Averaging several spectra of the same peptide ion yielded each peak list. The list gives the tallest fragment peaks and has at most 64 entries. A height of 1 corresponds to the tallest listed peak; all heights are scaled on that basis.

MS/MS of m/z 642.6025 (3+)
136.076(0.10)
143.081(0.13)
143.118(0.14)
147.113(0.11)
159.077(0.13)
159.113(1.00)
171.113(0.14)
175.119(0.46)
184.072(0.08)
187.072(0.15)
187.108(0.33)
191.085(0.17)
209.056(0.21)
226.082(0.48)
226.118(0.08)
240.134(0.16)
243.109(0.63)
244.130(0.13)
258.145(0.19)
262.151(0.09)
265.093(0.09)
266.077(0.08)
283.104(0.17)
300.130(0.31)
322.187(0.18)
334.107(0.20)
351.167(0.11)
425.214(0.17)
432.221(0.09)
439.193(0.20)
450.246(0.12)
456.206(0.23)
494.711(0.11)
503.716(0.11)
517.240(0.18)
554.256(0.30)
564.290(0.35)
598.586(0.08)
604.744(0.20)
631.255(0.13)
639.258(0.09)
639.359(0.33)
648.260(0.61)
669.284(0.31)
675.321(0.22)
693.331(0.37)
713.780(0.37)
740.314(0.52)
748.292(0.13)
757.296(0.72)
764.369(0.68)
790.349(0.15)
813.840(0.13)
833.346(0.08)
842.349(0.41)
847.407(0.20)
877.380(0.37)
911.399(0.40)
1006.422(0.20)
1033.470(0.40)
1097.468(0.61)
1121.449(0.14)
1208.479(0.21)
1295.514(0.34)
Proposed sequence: NQGLSMSSDEHADEYSR, very strong
Modified residues: none
Theoretical neutral mass: 1924.7857 Da
Bonds covered: 15 of 16
Stretches of unproven order: N1-Q2
Peak annotations:
175.12 → y1
262.15 → y2
425.21 → y3
554.26 → y4
669.28 → y5
740.31 → y6
877.38 → y7
439.19 → y7^2+
1006.42 → y8
503.72 → y8^2+
1121.45 → y9
1208.48 → y10
604.74 → y10^2+
1295.51 → y11
648.26 → y11^2+
713.78 → y12^2+
757.30 → y13^2+
813.84 → y14^2+
842.35 → y15^2+
243.11 → b2
300.13 → b3
494.71 → y8-18^2+
639.26 → y11-18^2+
748.29 → y13-18^2+
833.35 → y15-18^2+
226.08 → b2-17
283.10 → b3-17
143.12 → internal GL-28
159.08 → internal AD-28
171.11 → internal GL
187.07 → internal AD
240.13 → internal GLS-18
258.15 → internal GLS
136.08 → immonium Y

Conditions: The sample analysed here came from Escherichia coli. For these spectra the fragmentation method was HCD.